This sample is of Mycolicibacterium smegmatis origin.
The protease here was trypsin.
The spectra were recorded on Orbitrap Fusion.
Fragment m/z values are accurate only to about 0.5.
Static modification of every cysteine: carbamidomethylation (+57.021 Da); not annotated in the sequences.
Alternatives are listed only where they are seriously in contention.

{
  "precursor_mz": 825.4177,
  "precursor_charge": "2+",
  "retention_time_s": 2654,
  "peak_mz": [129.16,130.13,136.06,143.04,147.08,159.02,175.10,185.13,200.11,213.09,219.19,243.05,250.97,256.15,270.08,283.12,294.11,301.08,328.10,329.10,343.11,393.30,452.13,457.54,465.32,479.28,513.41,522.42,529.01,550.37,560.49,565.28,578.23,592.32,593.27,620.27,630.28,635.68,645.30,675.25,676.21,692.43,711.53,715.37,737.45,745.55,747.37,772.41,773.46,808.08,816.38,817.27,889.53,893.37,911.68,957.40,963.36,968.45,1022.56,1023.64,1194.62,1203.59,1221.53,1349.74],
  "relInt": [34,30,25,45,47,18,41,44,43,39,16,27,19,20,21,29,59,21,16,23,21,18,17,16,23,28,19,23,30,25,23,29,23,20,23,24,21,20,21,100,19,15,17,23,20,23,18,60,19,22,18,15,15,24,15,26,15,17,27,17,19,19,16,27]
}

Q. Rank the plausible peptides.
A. AAGTPDDHIHIEVFK
Estimated confidence: 99%

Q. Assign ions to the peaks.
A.
| m/z | ion |
|---|---|
| 129.16 | y1-18 |
| 143.04 | b2 |
| 147.08 | y1 |
| 200.11 | b3 |
| 283.12 | b4-18 |
| 294.11 | y2 |
| 301.08 | b4 |
| 393.30 | y3 |
| 522.42 | y4 |
| 675.25 | y11^2+ |
| 747.37 | b8-18 |
| 772.41 | y6 |
| 773.46 | y6 M+1 |
| 816.38 | precursor-18^2+ |
| 1022.56 | y8 |
| 1023.64 | y8 M+1 |
| 1349.74 | y11 |

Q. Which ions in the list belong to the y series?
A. y1, y2, y3, y4, y6, y8 and y11.

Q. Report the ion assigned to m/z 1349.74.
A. m/z 1349.74 is identified as y11, representing the last 11 residues (PDDHIHIEVFK), charge 1+.

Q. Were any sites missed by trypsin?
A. Zero missed sites.